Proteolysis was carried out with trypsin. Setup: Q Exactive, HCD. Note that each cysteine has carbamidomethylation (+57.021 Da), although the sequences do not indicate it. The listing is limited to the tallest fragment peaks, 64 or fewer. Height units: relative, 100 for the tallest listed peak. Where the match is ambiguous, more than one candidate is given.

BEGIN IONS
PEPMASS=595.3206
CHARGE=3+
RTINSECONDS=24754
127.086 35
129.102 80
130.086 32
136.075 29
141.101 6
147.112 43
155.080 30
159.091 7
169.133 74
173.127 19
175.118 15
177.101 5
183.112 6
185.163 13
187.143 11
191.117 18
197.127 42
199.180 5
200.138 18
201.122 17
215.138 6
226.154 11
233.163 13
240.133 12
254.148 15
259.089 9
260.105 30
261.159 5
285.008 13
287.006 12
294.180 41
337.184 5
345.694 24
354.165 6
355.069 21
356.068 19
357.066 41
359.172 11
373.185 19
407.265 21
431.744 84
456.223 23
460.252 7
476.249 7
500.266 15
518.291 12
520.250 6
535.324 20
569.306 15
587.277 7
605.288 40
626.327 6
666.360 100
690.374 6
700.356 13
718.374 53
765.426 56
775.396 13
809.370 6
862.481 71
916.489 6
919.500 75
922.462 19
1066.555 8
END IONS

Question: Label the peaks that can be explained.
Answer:
147.112,y1 +K
294.180,y2 +F
407.265,y3 +I
535.324,y4 +Q
666.360,y5 +M
765.426,y6 +V
862.481,y7 +P
431.744,y7++
919.500,y8 +G
460.252,y8++
476.249,b4
605.288,b5 +E
718.374,b6 +I
922.462,b8 +FG
129.102,y1-H2O
130.086,y1-NH3
518.291,y4-NH3
587.277,b5-H2O
700.356,b6-H2O
191.117,a2
690.374,a6
127.086,GP-CO internal
155.080,GP internal
169.133,PV-CO internal
197.127,PV internal
200.138,AK internal
233.163,IF-CO internal
254.148,GPV internal
259.089,EE internal
260.105,MQ internal
261.159,IF internal
359.172,VMQ internal
373.185,MQI internal
456.223,PVMQ internal
500.266,KEEI internal
569.306,PVMQI internal

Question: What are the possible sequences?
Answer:
- FAKEEIFGPVMQIFK (0.99)

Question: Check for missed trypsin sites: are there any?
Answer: The missed-cleavage count is 1, with no cut after K3.

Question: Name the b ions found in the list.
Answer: b4, b5, b6 and b8.

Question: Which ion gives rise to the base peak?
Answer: m/z 666.360 corresponds to y5, i.e. the last 5 residues (MQIFK), charge 1+.